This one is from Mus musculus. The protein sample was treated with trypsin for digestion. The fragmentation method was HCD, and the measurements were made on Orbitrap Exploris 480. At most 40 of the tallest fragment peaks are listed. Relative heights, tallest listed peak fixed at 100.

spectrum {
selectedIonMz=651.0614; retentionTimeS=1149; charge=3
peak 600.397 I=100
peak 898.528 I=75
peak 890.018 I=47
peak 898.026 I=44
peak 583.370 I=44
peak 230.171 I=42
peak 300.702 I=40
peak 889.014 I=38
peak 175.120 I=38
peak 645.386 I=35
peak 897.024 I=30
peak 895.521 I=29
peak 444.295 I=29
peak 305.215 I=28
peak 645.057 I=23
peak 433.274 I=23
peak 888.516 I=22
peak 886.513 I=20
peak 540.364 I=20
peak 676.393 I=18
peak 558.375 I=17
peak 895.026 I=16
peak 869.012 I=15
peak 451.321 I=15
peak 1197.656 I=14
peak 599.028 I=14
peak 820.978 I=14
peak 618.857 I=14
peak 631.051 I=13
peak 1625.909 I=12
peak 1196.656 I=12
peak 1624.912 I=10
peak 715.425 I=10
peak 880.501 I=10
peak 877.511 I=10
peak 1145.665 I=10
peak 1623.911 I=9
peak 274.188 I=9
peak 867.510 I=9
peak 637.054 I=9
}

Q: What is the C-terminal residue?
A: Arginine [R].

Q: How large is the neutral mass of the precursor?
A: Subtract 1.00728 from the m/z and multiply the result by 3: 1950.162 Da.

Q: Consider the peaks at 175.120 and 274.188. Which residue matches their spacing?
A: The observed gap, 99.068, agrees with the residue mass of valine (V), 99.068.

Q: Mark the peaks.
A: 175.120: y1, 274.188: y2, 300.702: y5++, 305.215: intact tag, 433.274: b1, 583.370: y5-NH3, 600.397: y5, 645.057: p-H2O+++, 645.386: p-NH3+++, 676.393: b6++, 715.425: y6

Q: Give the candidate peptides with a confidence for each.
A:
1. [TMTpro]-QLK[TMTpro]EEDGLRVR, 0.99

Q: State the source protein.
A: Vesicle-associated membrane protein-associated protein B (Vapb, Q9QY76), residues 189 to 199.

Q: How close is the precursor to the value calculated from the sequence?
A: Calculated m/z: 651.0575; error: +5.9 ppm.

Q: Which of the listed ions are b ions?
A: b1 and b6.